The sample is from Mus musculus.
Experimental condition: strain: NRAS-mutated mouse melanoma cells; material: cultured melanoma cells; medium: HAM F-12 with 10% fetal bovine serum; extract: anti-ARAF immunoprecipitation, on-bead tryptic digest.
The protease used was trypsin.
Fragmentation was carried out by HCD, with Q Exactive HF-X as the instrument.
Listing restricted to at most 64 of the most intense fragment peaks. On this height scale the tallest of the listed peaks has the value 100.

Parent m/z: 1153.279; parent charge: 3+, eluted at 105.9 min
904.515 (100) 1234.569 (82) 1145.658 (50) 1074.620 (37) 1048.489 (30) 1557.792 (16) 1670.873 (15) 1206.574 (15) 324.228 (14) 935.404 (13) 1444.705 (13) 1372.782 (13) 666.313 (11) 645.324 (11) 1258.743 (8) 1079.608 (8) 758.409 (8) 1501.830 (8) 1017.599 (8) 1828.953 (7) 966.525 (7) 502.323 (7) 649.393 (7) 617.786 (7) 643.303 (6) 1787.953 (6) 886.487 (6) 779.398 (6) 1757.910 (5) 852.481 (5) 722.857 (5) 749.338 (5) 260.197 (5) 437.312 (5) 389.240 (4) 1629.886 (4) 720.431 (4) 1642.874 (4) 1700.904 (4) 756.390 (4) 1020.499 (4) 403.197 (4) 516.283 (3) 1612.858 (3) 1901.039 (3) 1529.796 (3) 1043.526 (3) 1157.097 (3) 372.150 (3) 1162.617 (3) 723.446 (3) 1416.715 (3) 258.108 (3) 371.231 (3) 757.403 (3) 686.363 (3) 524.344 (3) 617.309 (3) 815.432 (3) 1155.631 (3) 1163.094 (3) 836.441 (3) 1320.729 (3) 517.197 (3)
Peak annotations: 260.197: y2 +LK; 389.240: y3 +E; 502.323: y4 +L; 649.393: y5 +F; 720.431: y6 +A; 904.515: y8 +PS; 1017.599: y9 +I; 1074.620: y10 +G; 1145.658: y11 +A; 1258.743: y12 +I; 1372.782: y13 +N; 1501.830: y14 +E; 1629.886: y15 +Q; 1787.953: y17 +SA; 1901.039: y18 +L; 749.338: b6; 935.404: b8 +GE; 1048.489: b9 +L; 1234.569: b10 +W; 617.786: b10^2; 666.313: b11^2 +P; 1444.705: b12 +L; 722.857: b12^2; 1557.792: b13 +L; 779.398: b13^2; 1670.873: b14 +L; 1757.910: b15 +S; 1828.953: b16 +A; 1043.526: b18^2 +QE; 1157.097: b20^2 +NI; 371.231: y3-18; 1612.858: y15-17; 1020.499: a9; 1206.574: a10; 1416.715: a12; 1529.796: a13; 1642.874: a14; 258.108: internal QE; 324.228: internal PLL; 372.150: internal QEN; 403.197: internal PSAF; 437.312: internal PLLL; 516.283: internal PSAFL; 524.344: internal PLLLS; 645.324: internal PSAFLE
Best candidate: NAREFMGELWPLLLSAQENIAGIPSAFLELK (firm, 99%)
Mods: none
Chemical formula: C159H249N39O45S
Calculated monoisotopic mass: 3456.8115 Da
Intensity explained: 88%
Cleavages seen: 22 of 30
Source protein: Serine/arginine repetitive matrix protein 1 (Srrm1, Q52KI8)
Position in protein: 97-127